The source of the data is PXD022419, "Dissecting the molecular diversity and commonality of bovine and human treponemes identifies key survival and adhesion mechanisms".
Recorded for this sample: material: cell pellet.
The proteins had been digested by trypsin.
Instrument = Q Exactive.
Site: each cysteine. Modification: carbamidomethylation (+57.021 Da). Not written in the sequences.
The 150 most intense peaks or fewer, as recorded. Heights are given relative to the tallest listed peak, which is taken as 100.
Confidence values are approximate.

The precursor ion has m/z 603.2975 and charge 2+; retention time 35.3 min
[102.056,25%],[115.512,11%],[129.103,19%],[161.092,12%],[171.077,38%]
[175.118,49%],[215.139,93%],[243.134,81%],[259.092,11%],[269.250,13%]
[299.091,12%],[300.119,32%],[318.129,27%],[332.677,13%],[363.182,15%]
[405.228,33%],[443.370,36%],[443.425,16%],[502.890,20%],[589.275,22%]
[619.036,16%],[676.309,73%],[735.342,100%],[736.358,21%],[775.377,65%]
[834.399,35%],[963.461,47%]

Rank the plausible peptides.
TSEIVSPEMGR (confidence 99%)

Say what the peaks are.
676.31: y6; 775.38: y7; 175.12: y1; 171.08: b2-H2O; 300.12: b3-H2O; 318.13: b3; 102.06: Imm-E; 589.28: y5; 363.18: y3; 161.09: a2